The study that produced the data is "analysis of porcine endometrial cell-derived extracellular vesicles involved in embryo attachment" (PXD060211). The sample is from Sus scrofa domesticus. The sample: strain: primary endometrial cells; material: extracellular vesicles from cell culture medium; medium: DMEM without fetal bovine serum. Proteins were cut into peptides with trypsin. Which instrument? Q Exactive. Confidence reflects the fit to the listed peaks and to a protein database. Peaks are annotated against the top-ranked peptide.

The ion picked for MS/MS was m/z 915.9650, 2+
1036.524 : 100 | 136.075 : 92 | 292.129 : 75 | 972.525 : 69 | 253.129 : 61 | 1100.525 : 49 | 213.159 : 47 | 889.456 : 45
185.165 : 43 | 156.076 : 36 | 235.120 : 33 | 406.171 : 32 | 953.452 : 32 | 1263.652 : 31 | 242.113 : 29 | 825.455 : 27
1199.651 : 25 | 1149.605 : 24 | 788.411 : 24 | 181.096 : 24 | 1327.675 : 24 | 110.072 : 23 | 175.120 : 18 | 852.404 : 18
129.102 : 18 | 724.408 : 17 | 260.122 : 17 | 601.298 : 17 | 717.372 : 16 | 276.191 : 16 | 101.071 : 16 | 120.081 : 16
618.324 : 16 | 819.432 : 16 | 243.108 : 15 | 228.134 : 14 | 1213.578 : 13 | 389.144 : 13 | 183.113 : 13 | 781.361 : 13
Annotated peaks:
  175.12 y1 +R
  781.36 y6
  852.40 y7 +A
  953.45 y8 +T
  1100.53 y9 +F
  213.16 b2 +LV
  618.32 b5 +YQN
  717.37 y6-CH4SO
  788.41 y7-CH4SO
  889.46 y8-CH4SO
  1036.52 y9-CH4SO
  1149.61 y10-CH4SO
  1263.65 y11-CH4SO
  601.30 b5-NH3
  185.17 a2
  406.17 int YQN
  101.07 Q immonium
  120.08 F immonium
  136.08 Y immonium
Interpretation: LVYQNIFTAM(ox)QAM(ox)IR (confidence 0.99)
Formula: C81H131N21O23S2; Calculated monoisotopic mass: 1829.9168 Da; Matched intensity: 53%; Backbone bonds with an ion: 7 of 14; Residues the ladder does not order: L1-V2, Y3-N5, M10-I14